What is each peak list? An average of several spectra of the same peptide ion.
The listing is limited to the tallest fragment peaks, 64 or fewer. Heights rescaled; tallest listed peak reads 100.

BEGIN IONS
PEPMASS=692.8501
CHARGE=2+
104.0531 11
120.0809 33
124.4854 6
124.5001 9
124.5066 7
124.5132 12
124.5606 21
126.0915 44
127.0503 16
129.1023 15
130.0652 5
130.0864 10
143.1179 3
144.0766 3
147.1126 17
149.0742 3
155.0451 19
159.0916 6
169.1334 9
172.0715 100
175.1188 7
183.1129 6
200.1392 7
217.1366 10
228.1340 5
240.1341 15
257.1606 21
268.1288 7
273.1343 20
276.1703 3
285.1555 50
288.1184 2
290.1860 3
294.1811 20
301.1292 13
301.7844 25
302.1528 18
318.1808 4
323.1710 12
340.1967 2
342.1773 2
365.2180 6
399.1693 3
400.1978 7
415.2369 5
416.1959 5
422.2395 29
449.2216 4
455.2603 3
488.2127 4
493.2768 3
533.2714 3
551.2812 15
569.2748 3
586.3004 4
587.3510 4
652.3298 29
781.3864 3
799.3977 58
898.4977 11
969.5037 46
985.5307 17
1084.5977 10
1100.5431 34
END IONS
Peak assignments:
104.0531	Imm-M
120.0809	Imm-F
126.0915	Imm-K(ac)-NH3
129.1023	y1-H2O
130.0864	y1-NH3
143.1179	Imm-K(ac)
144.0766	a2
147.1126	y1
155.0451	b2-NH3
172.0715	b2
200.1392	internal NI-CO
228.1340	internal NI
257.1606	a3
268.1288	b3-NH3
276.1703	y2-H2O
285.1555	b3
288.1184	internal TEG
290.1860	internal K(+42.01)F-CO
294.1811	y2
302.1528	internal MK(+42.01)
318.1808	internal K(+42.01)F
365.2180	y3
399.1693	b4-NH3
400.1978	y7²⁺
415.2369	internal IMK(+42.01)
416.1959	b4
422.2395	y4
449.2216	internal MK(+42.01)F
533.2714	y5-H2O
551.2812	y5
569.2748	b5-NH3
586.3004	b5
652.3298	y6
781.3864	y7-H2O
799.3977	y7
969.5037	y8
1100.5431	y9
Putative peptide: GNIMK(+42.01)FTEGAFK (prob. 0.99)
Formula: C63H97N15O18S
Share of listed intensity explained: 72%
Order not shown by the fragments: G1-N2

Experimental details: The analysed material came from Escherichia coli. Ions fragmented via HCD.